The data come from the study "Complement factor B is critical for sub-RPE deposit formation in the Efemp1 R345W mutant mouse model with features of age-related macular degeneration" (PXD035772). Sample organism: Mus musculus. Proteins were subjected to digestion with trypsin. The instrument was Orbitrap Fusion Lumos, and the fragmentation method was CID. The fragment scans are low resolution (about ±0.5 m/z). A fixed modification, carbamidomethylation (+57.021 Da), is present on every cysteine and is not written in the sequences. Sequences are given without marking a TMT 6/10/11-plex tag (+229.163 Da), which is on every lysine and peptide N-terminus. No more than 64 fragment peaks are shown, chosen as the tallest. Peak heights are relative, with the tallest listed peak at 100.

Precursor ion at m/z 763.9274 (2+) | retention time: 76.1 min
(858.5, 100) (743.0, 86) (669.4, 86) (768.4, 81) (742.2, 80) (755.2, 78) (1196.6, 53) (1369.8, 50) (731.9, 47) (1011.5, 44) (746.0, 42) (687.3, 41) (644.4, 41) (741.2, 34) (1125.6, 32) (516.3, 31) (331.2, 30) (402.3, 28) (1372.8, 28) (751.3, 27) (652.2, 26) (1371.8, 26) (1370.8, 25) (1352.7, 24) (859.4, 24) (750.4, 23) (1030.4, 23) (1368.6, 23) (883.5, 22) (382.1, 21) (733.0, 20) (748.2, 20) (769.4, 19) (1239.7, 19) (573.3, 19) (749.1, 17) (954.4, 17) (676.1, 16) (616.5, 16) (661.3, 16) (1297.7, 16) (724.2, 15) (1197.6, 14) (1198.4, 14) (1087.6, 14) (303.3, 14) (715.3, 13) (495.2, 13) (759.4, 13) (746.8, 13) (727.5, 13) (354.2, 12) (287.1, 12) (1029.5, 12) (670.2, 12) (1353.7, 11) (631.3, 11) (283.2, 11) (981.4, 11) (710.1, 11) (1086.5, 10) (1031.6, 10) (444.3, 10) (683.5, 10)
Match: TANGADVPQGVIR - 99%
Mass error: -0.8 ppm | Share of listed intensity explained: 47% | Protein's organism: Mus musculus
Interpreted peaks:
858.5 b7
669.4 y6
768.4 y7
755.2 precursor-H2O++
1196.6 y12
1011.5 y10
644.4 b5
1125.6 y11
516.3 b3
331.2 b1
402.3 b2
1352.7 b12
859.4 b7 isotope
883.5 y8
769.4 y7 isotope
1239.7 b11
573.3 b4
954.4 y9
1197.6 y12 isotope
303.3 a1
759.4 b6
670.2 y6 isotope
1353.7 b12 isotope
444.3 y4